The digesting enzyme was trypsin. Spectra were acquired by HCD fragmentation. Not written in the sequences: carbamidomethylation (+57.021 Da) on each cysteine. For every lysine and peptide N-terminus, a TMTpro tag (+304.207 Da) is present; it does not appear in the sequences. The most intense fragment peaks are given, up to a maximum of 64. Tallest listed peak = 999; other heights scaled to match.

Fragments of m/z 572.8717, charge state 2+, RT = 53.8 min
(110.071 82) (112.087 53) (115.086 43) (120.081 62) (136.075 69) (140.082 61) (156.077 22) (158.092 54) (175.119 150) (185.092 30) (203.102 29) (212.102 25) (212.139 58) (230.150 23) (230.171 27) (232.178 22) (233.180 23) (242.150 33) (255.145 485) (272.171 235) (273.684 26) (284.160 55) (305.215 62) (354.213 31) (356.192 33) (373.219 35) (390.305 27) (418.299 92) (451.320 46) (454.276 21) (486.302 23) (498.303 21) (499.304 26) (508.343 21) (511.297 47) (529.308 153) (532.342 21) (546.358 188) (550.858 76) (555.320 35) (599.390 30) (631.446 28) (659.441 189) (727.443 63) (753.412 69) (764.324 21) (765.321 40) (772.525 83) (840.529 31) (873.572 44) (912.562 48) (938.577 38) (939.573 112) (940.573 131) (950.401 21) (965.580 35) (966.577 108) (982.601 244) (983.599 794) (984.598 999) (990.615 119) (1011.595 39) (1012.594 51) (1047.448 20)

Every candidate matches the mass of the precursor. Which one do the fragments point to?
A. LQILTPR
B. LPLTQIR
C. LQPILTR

A. How many b and y ions does each candidate match? 11 for A, 3 for B and 5 for C.

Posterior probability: 99%
Marked peaks:
175.119: y1
272.171: y2
373.219: y3
486.302: y4
599.390: y5
727.443: y6
418.299: b1
546.358: b2
659.441: b3
772.525: b4
873.572: b5
158.092: y1-17
255.145: y2-17
356.192: y3-17
390.305: a1
631.446: a3
112.087: R-17 immonium
305.215: whole tag